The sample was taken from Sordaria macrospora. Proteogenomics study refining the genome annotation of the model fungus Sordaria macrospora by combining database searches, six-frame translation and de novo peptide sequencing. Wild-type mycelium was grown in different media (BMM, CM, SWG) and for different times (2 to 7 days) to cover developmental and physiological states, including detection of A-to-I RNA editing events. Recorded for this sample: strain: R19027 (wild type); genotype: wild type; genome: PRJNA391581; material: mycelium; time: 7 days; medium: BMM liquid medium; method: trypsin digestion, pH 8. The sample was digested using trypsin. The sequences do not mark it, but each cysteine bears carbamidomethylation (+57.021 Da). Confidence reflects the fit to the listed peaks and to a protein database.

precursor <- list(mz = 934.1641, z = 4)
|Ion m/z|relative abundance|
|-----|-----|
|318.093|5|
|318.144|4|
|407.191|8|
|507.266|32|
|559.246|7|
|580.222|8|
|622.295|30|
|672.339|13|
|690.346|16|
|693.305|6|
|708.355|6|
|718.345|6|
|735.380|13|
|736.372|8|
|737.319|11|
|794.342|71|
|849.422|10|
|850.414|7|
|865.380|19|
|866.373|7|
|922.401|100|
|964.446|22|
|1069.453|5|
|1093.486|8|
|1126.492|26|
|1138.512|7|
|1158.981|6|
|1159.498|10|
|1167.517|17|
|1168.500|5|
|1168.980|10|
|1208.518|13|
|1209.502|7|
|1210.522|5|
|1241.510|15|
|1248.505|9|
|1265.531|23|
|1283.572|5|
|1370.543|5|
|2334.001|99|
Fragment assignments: SDD internal at 318.093 | b3-H2O at 318.144 | b4 at 407.191 | y4 at 507.266 | y5 at 622.295 | b7-H2O at 690.346 | b7 at 708.355 | y6 at 737.319 | y7 at 794.342 | y8 at 865.380 | y9 at 922.401 | y10 at 1069.453 | y11 at 1126.492 | b11 at 1138.512 | y23-NH3(2+) at 1158.981 | y23(2+) at 1167.517 | y24-NH3(2+) at 1208.518 | y12 at 1241.510 | b12-H2O at 1283.572 | y13 at 1370.543 | y23 at 2334.001
Suggested sequence: STFASTIISDDYVPPAANNGLNDEDGFGAGDN[+0.9840]GFQR (confidence 0.90)
Modifications: deamidation on N32 | Mass error: -4.8 ppm | Intensity explained: 73% | Bonds covered: 14 of 35 | Species: Sordaria macrospora